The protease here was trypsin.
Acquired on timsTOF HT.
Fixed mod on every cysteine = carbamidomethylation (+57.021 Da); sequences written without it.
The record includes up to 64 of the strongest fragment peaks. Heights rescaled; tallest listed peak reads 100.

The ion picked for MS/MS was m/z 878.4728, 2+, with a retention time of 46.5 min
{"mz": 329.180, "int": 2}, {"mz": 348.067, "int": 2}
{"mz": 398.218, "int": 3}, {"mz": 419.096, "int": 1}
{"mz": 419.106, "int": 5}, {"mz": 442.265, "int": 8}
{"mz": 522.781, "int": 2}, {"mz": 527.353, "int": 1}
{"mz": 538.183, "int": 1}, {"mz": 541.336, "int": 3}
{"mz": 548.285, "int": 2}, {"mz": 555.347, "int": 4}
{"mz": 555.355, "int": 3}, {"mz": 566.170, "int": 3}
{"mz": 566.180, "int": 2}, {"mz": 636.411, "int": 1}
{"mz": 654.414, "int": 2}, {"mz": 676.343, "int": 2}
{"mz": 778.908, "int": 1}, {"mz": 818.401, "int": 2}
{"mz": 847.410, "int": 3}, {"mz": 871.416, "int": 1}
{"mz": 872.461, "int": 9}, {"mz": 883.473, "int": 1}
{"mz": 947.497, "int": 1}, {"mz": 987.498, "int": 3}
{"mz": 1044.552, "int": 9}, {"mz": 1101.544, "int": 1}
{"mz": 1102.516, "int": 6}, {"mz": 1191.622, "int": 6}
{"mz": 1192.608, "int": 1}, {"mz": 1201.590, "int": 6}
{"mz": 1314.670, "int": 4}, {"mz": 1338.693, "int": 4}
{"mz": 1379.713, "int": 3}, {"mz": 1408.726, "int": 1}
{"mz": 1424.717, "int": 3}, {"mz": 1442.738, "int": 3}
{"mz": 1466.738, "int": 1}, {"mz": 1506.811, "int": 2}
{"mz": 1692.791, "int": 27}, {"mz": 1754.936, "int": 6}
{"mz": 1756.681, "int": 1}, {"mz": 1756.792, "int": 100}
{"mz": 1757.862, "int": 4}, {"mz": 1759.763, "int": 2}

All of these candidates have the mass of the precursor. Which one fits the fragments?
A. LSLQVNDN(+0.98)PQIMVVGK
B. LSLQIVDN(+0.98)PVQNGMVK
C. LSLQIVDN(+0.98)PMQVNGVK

Selected: B, LSLQIVDN(+0.98)PVQNGMVK. b and y ion matches: 5 for A, 12 for B and 9 for C.

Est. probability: 0.98
Peak identities:
mz,ion
329.18,internal-SLQ
442.27,b4
527.35,a5
548.29,y5
555.35,b5
636.41,b6-18
654.41,b6
676.34,y6
872.46,y8
987.50,y9
1102.52,y10
1191.62,b11-17
1201.59,y11
1314.67,y12
1379.71,b13
1424.72,y13-18
1442.74,y13